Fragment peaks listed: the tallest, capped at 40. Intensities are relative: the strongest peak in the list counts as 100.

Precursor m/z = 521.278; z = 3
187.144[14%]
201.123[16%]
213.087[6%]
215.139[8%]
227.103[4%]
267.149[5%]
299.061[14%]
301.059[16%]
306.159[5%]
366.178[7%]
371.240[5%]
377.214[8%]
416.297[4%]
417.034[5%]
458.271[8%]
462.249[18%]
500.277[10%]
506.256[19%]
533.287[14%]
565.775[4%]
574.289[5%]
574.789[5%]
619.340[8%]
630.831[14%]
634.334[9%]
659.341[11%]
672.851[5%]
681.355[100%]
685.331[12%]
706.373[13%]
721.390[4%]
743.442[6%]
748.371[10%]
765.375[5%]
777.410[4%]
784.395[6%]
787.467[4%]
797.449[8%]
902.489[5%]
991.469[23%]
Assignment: SLTLRPEMTAGVMR (confident, 99%)
Modified residues: none; Elemental formula: C65H116N20O20S2; Calculated monoisotopic mass: 1560.8116 Da; Share of listed intensity explained: 59%; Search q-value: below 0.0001; Source protein: Histidine--tRNA ligase (hisS, Q8KFT6); Neutral mass: 1560.812 Da
Peaks accounted for:
187.144 → int LT-CO
201.123 → b2
215.139 → int LT
227.103 → int PE
267.149 → y5 2+
306.159 → y2
371.240 → int TLR
462.249 → y4
533.287 → y5
565.775 → y10-NH3 2+
574.289 → y10 2+
574.789 → y10 2+ isotope
630.831 → y11 2+
634.334 → y6
681.355 → y12 2+
765.375 → y7
797.449 → b7
991.469 → y9
Looks chimeric with: SLAHFEVASLETTR [z=3] - y3 377.214, y4 506.256, y5 619.340, b6 685.331, y6 706.373, y7 777.410, b7 784.395

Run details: The sample material stems from Chlorobaculum tepidum TLS. Sample details: material: whole cell lysate; time: 20 hours post incubation. Peptides were generated by digestion with trypsin. Fragmentation used: HCD.